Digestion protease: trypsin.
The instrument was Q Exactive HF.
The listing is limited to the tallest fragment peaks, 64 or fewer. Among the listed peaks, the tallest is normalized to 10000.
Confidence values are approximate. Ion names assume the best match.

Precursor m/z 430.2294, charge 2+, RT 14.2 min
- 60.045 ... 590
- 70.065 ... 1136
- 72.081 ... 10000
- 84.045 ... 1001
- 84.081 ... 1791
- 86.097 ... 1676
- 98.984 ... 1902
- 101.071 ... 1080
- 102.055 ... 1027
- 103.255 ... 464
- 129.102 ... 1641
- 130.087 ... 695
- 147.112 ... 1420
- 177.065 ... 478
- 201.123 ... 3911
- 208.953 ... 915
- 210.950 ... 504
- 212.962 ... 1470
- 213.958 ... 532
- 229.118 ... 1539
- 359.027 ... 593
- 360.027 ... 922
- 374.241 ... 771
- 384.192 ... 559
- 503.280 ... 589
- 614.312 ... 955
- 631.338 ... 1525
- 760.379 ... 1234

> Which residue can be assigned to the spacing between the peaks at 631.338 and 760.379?
Subtraction gives 129.041, which matches the residue mass of glutamate (E) (129.043).

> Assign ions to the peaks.
y1+ +K 147.112, y3+ +NL 374.241, y4+ +E 503.280, y5+ +Q 631.338, y6+ +E 760.379, b2+ +VE 229.118, y1-H2O+ 129.102, y1-NH3+ 130.087, y5-NH3+ 614.312, a2+ 201.123, immonium V 72.081, immonium E-H2O 84.045, immonium K-NH3 84.081, immonium L/I 86.097, immonium Q 101.071, immonium E 102.055

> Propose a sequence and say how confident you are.
VEQENLK (prob. 98%)

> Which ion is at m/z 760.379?
m/z 760.379 corresponds to y6+, i.e. the last 6 residues (EQENLK), charge 1+.

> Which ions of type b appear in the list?
b2.